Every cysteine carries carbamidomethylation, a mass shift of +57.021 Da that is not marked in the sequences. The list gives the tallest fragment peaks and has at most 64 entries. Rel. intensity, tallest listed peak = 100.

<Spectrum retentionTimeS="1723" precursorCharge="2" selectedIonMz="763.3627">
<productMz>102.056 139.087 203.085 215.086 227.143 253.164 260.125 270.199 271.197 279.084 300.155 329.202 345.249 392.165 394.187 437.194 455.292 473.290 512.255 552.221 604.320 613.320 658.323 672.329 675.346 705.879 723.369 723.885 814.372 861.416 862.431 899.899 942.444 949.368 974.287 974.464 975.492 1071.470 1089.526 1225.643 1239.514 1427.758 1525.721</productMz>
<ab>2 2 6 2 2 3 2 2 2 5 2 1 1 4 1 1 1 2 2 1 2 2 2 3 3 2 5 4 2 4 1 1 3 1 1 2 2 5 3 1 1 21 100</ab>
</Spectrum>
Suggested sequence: LRS(ph)DLGEAMQGIR (confidence 90%)
Modifications: phosphorylation on S3 | Formula: C59H105N20O23PS | Bonds covered: 5 of 12 | Precursor neutral mass: 1524.711 Da | Stretches of unproven order: L1-S3, G6-A8, Q10-R13
Peak assignments:
1525.72 → p+
861.42 → y8+
253.16 → b2-NH3+
1089.53 → y10+
102.06 → imm. E
473.29 → y4+
658.32 → y6-NH3+
604.32 → y5+
394.19 → y7-NH3++
437.19 → b3+
552.22 → b4+
1239.51 → y11-NH3+

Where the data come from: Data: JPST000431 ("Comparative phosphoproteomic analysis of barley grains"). The study asks how abscisic acid signalling through protein phosphorylation changes during after-ripening, when barley seed dormancy is lost. Phosphoproteomes of embryos from barley grains were compared. Conditions of this sample: organism: Hordeum vulgare; material: seed embryo; extract: phosphopeptide enrichment (HAMMOC). The proteins were cleaved with trypsin. Recorded on TripleTOF 5600.